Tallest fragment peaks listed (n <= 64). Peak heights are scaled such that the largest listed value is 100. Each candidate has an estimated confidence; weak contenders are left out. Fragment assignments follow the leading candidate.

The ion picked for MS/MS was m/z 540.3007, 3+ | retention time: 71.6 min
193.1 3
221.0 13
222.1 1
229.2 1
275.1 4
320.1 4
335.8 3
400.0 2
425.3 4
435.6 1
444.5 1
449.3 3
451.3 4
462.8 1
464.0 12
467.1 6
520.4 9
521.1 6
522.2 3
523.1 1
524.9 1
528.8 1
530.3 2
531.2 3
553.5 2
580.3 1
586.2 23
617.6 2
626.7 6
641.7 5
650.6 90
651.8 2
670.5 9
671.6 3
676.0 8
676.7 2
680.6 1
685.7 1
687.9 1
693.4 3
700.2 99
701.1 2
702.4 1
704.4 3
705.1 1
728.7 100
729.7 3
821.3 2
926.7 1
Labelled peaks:
670.5 → y6
335.8 → y6 2+
464.0 → y9 2+ +GAK
520.4 → y10 2+ +I
586.2 → y11 2+ +M
650.6 → y12 2+ +Q[Deamidated]
700.2 → y13 2+ +V
728.7 → y14 2+ +G
221.0 → b2 +YG
320.1 → b3 +V
449.3 → b4 +Q[Deamidated]
693.4 → b6 +MI
193.1 → a2
671.6 → y6 isotope
Peptide call: YGVQ[Deamidated]MIGAKPEAIIK, probability 0.99
PTMs: deamidation on Q4
Molecular formula: C74H123N17O21S
Theoretical neutral mass: 1617.8800 Da
Cleavages seen: 7 of 14
Neutral mass: 1617.880 Da
Stretches of unproven order: G7-K9, P10-K15

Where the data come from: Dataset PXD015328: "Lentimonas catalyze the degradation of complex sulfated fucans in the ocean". Cells harvested mid-exponential, washed, sonicated for soluble proteins; 15 µg separated by SDS-PAGE, lanes cut into ten slices, trypsin in-gel digestion; nanoACQUITY UPLC C18 reversed-phase coupled to LTQ-Orbitrap MS/MS. Conditions of this sample: organism: Lentimonas sp; material: cells; extract: soluble proteins, in-gel tryptic digest. Proteolytic enzyme: trypsin. Fragmentation: CID; instrument: LTQ Orbitrap. Fragments were measured at unit resolution, so match them within 0.5 m/z.